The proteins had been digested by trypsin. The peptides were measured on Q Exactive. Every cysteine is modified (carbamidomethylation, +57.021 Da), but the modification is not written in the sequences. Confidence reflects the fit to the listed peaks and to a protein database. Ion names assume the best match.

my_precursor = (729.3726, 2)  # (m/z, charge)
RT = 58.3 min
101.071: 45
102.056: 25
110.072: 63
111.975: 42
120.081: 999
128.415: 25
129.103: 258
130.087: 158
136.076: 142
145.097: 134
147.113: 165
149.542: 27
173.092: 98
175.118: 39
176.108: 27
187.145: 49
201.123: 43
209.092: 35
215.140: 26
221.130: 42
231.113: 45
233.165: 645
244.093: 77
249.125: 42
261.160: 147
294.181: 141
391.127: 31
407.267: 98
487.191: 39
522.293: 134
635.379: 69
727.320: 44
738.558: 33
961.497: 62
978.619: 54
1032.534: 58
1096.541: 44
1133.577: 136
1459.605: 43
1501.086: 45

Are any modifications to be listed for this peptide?
Yes. To be listed: oxidation on M7.

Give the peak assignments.
101.071 [immonium Q], 120.081 [immonium F], 129.103 [y1-H2O+], 130.087 [y1-NH3+], 145.097 [TA-CO internal], 147.113 [y1+], 173.092 [TA internal], 221.130 [FT-CO internal], 231.113 [FT-H2O internal], 233.165 [a2+], 244.093 [DQ internal], 249.125 [FT internal], 261.160 [b2+], 294.181 [y2+], 391.127 [DQM(+15.99) internal], 407.267 [y3+], 522.293 [y4+], 635.379 [y5+], 961.497 [y8-CH4SO+], 1032.534 [y9-CH4SO+], 1096.541 [y9+]

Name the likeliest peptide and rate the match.
  LFTADQM(+15.99)IDLFK, 0.99